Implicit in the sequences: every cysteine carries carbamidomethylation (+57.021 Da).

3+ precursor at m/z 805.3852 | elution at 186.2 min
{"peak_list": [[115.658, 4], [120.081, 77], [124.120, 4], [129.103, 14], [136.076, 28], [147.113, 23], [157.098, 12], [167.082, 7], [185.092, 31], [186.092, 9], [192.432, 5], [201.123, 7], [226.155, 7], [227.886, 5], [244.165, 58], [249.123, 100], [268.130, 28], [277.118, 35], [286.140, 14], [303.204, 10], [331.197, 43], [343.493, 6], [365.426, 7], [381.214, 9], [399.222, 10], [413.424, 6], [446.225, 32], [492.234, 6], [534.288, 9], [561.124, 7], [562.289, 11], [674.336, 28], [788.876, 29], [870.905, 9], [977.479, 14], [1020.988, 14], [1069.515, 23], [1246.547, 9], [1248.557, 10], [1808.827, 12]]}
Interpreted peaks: 147.113 y1; 244.165 y2; 331.197 y3; 446.225 y4; 674.336 y6; 788.876 y13++; 977.479 y16++; 1020.988 y17++; 1069.515 y18++; 277.118 b2; 870.905 b14++; 129.103 y1-H2O; 226.155 y2-H2O; 157.098 y3-H2O++; 249.123 a2; 167.082 internal PS-H2O; 185.092 internal PS; 268.130 internal PST-H2O; 286.140 internal PST; 399.222 internal PSTL; 562.289 internal PSTLY; 120.081 F immonium; 136.076 Y immonium
Candidates:
1. FEPSTLYPYLREEDLDDSPK, good, 90%
Mods: none | Chemical formula: C109H160N24O38 | Precursor mass error: +0.5 ppm | Intensity explained: 84% | Backbone bonds with an ion: 9 of 19 | Protein match: Teashirt homolog 1 (TSHZ1, Q6ZSZ6) | Residues the ladder does not order: F1-E2, T5-Y7, P8-D14, L15-D16

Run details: organism=Homo sapiens. The sample: strain: HEK293T; material: cells; method: Q Exactive, data-dependent MS/MS. enzyme=trypsin. MS2 fragmentation method: HCD.